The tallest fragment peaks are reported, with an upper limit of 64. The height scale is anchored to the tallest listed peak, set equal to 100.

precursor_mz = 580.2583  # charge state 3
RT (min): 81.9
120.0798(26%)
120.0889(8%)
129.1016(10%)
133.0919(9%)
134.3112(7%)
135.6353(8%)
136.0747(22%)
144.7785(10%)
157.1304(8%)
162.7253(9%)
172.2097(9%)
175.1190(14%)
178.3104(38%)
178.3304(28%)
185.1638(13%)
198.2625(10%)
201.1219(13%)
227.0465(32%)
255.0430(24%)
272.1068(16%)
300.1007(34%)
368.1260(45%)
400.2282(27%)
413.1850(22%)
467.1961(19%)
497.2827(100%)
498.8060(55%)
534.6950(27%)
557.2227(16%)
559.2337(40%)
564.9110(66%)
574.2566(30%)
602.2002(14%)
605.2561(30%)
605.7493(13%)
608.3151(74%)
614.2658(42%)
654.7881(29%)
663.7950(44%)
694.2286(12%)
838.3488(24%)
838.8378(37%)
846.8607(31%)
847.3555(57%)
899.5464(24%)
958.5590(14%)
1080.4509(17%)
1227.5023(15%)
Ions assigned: y1 +R (175.1190), y4 +PGA (400.2282), y5 +P (497.2827), y10 (1080.4509), y11^2 +F (614.2658), y12^2 +V (663.7950), b2 +C[+125.0477]A (300.1007), b3 +L (413.1850), y11-H2O^2 (605.2561), y11-NH3^2 (605.7493), y12-H2O^2 (654.7881), a2 (272.1068), p-H2O^3 (574.2566), immonium F (120.0798)
Suggested sequence: C[+125.0477]ALVFGQMNEPPGAR, carrying an aluminium ion in place of three protons (+23.958 Da) at an undetermined site, strong

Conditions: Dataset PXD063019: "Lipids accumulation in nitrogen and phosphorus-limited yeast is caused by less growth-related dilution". Organisms in this study: Yarrowia lipolytica and Rhodotorula toruloides. Conditions of this sample: strain: IFO0880; material: cells; method: label-free data-dependent acquisition, Orbitrap Fusion Lumos. Cleaved with trypsin. Fragmentation type: HCD.